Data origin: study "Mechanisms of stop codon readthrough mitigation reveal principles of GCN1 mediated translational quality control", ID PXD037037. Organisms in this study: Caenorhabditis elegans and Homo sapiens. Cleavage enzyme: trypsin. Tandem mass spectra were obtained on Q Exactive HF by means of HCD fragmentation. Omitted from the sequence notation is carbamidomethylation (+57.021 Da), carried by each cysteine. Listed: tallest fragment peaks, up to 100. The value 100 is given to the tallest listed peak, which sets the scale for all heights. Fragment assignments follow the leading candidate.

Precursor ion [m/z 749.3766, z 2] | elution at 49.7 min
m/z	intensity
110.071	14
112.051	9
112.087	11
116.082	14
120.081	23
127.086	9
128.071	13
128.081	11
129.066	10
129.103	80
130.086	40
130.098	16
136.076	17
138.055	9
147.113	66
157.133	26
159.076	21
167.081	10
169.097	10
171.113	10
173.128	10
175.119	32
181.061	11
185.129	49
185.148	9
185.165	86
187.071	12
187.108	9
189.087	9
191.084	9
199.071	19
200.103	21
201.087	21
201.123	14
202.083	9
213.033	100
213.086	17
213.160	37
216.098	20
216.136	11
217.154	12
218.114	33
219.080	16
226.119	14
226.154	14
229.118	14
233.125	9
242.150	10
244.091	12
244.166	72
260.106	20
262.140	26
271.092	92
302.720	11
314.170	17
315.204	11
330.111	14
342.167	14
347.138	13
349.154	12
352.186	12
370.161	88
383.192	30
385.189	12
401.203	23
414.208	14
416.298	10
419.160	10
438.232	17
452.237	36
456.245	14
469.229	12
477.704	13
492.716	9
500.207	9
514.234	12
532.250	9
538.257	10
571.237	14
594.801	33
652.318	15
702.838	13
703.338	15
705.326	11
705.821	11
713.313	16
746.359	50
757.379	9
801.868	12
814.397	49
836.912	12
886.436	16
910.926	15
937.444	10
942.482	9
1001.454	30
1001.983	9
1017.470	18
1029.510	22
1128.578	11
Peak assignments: 147.11 (y1+), 244.17 (y2+), 315.20 (y3+), 814.40 (y8+), 942.48 (y9+), 1029.51 (y10+), 1128.58 (y11+), 271.09 (b2+), 370.16 (b3+), 469.23 (b4+), 129.10 (y1-H2O+), 130.09 (y1-NH3+), 226.15 (y2-H2O+), 538.26 (b5-H2O+), 128.07 (a1+), 342.17 (a3+), 314.17 (int(DVV)), 401.20 (int(DVVS)), 571.24 (int(PTDDAA))
Best hit: (+26.02)-EDVVSKPTDDAAPK (confidence 90%)
Error: +1.9 ppm
Intensity explained: 31%
Cleavages seen: 8 of 13
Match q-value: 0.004
From protein: Large ribosomal subunit protein uL22 (rpl-17, Q9BL19)
Observed mass: 1496.739 Da
Order not shown by the fragments: E1-D2, P7-A11